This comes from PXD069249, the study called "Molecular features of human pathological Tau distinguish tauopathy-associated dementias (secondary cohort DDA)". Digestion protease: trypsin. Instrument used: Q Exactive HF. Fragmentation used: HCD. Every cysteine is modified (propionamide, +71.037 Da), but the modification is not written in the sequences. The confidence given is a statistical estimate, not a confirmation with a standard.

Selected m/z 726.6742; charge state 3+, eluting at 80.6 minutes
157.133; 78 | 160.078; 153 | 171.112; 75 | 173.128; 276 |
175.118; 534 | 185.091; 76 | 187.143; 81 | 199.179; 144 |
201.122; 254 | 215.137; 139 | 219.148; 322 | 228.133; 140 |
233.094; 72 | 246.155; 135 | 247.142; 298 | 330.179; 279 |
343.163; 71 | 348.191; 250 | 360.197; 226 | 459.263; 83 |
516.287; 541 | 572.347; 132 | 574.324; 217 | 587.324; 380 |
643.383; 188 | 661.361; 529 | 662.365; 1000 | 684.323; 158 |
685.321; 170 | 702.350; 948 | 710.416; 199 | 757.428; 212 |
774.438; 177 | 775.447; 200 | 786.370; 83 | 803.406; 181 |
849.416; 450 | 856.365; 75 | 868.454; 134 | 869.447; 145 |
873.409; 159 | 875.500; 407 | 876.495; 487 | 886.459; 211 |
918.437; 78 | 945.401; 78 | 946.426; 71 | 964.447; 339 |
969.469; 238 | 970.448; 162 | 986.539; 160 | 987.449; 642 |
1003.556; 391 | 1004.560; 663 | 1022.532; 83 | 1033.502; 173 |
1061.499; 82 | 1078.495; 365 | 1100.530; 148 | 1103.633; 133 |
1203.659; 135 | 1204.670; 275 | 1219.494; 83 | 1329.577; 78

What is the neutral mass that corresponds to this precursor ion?
2177.001 Da, the result of (m/z minus 1.00728) times 3.

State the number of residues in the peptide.
Peptide length = 20 residues.

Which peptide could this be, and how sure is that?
{"LTGFHETSNINDFS(+27.99)AGVANR": 0.90}

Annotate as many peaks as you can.
175.12 = y1, 360.20 = y3, 459.26 = y4, 516.29 = y5, 587.32 = y6, 702.35 = y7, 849.42 = y8, 964.45 = y9, 1078.50 = y10, 215.14 = b2, 685.32 = b6, 343.16 = b6 2+, 786.37 = b7, 873.41 = b8, 987.45 = b9, 1100.53 = b10, 946.43 = y9-H2O, 187.14 = a2, 228.13 = int AGV